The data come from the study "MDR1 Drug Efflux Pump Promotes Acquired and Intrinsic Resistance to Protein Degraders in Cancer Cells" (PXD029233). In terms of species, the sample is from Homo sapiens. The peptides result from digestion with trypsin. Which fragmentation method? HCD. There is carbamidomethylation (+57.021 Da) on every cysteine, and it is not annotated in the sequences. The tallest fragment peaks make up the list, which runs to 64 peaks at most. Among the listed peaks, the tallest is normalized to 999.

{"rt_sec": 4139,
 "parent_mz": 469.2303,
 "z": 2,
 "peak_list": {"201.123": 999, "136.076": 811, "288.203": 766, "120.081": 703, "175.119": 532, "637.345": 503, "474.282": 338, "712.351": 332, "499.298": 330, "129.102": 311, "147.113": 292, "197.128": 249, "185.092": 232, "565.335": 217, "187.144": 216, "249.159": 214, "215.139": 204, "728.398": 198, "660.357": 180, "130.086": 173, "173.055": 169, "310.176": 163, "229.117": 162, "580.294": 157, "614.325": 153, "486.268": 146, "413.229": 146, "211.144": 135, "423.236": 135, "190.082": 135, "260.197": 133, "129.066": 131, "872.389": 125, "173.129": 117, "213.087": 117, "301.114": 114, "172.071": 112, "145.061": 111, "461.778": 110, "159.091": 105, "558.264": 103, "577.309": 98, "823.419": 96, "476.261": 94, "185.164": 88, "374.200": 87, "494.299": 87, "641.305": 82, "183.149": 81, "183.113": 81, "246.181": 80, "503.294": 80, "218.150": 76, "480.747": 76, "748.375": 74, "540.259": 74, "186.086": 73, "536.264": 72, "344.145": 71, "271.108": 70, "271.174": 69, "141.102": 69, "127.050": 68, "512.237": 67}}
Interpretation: DGQYWIR
Estimated probability: 99%
Competing matches: none found
Mods: none | Mass error: +0.7 ppm | Intensity explained: 29% | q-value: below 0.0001 | Protein match: Malonate--CoA ligase ACSF3, mitochondrial (ACSF3, Q4G176) | Position in protein: 463-469 | Observed mass: 936.446 Da | Order not fixed by the main ion series: D1-G2
Fragment ions: 175.119 [y1] | 288.203 [y2] | 474.282 [y3] | 637.345 [y4] | 173.055 [b2] | 301.114 [b3] | 271.174 [y2-NH3] | 748.375 [y5-NH3] | 145.061 [a2] | 136.076 [Y immonium] | 159.091 [W immonium]
Apparently also in the isolation window: RISEQFTAM(ox)FR, 3+, precursor 467.90. Ions: 486.268 [b4] | 540.259 [y4] | 614.325 [b5] | 641.305 [y5]